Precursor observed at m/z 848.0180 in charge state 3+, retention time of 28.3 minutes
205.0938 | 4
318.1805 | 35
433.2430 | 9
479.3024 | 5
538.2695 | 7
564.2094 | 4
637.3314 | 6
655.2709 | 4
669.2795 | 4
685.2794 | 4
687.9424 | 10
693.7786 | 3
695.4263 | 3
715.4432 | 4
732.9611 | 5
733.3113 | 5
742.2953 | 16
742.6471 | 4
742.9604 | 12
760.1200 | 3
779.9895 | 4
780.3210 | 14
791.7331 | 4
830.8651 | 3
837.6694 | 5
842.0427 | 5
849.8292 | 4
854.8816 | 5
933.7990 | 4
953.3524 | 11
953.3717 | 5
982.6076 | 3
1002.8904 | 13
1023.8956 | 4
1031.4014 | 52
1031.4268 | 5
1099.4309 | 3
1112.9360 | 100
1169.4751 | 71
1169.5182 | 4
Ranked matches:
1) AVREDDEDEDDDKEDEVGYIW	90%
Modifications: none
Calculated mass: 2541.0303 Da
Bonds covered: 5 of 20
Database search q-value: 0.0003
Protein match: Testican-1 (Spock1, Q62288)
Species: Mus musculus
Precursor neutral mass: 2541.032 Da
Order not shown by the fragments: A1-E16
Peak annotations: 205.09 y1, 318.18 y2, 433.24 int(VGYI), 538.27 y4, 637.33 y5, 669.28 b6-NH3, 733.31 y12-H2O 2+, 953.35 b16 2+, 1002.89 b17 2+, 1031.40 b18 2+, 1112.94 b19 2+, 1169.48 b20 2+

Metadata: The biological material was derived from Mus musculus. Conditions of this sample: material: hippocampus; extract: endogenous peptide extract. Undigested sample; no protease applied. Spectra from timsTOF HT.